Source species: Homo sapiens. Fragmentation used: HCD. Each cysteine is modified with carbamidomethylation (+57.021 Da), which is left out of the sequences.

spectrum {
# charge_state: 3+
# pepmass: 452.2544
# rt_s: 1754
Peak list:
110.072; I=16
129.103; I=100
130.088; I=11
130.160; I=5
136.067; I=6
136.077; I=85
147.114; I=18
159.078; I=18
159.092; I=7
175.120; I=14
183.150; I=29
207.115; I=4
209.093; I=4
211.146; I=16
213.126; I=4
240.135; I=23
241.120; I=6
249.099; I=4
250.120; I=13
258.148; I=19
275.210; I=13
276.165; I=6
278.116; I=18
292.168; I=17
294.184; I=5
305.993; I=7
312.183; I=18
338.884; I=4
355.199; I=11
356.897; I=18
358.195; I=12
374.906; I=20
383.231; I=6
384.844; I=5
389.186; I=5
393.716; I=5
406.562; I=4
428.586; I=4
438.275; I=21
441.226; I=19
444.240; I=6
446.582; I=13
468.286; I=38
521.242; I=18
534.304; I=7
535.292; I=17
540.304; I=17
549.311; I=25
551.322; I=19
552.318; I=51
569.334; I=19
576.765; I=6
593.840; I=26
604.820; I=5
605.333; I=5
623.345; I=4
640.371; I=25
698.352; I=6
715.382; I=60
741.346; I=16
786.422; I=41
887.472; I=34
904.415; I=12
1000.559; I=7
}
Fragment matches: y1 +K at 147.114, y2 +K at 275.210, y3 +Y at 438.275, y4 +N at 552.318, y5 +Y at 715.382, y5^2+ at 358.195, y6 +A at 786.422, y6^2+ at 393.716, y7 +T at 887.472, y7^2+ at 444.240, y8 +L at 1000.559, y9^2+ +P at 549.311, b2 +KE at 258.148, b3 +P at 355.199, b4 +L at 468.286, b5 +T at 569.334, b6 +A at 640.371, b10^2+ at 604.820, y1-H2O at 129.103, y1-NH3 at 130.088, y4-NH3 at 535.292, y5-NH3 at 698.352, y9-H2O^2+ at 540.304, b2-H2O at 240.135, b2-NH3 at 241.120, b5-H2O at 551.322, b5-H2O^2+ at 276.165, b6-NH3 at 623.345, parent-NH3^3+ at 446.582, PL-CO internal at 183.150, PL internal at 211.146, YN-CO internal at 250.120, YN internal at 278.116, YK internal at 292.168, PLTA internal at 383.231, immonium Y at 136.077
First choice: KEPLTAYNYKK
ID confidence: 99%
Other contenders: none found
Elemental formula: C63H99N15O18
Theoretical neutral mass: 1353.7293 Da
Cleavages seen: 9 of 10
Protein's organism: Homo sapiens
Neutral mass: 1353.741 Da
Stretches of unproven order: K1-E2